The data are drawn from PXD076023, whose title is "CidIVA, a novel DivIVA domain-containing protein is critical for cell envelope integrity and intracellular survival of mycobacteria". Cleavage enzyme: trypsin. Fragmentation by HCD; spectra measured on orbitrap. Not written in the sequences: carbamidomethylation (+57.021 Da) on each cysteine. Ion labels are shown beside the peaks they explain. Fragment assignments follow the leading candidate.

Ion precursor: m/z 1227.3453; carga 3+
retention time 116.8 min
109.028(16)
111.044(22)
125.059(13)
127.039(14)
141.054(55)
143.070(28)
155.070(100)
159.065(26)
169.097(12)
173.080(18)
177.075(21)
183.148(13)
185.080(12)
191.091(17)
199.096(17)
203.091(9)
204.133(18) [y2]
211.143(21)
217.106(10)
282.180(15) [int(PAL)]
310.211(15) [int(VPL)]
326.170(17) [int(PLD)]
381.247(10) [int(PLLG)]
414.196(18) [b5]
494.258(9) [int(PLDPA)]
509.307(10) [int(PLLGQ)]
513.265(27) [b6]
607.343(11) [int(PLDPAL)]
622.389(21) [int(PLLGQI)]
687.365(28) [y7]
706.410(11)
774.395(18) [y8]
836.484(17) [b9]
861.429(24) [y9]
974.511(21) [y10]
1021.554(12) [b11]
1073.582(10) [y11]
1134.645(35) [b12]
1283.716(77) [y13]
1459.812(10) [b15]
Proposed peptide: AVGADVPLLGQIPLDPALVAAGDSGVPLVLSSPDSAIGK (confidence 90%)
Molecular formula: C165H275N41O53; Calculated monoisotopic mass: 3679.0084 Da; Precursor error: +1.5 ppm; Explained intensity: 49%; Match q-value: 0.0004; Order taken from the database: A1-D5, P7-L9, G10-Q11, P13-D15, P16-V26, P27-L28, P33-I37, G38-K39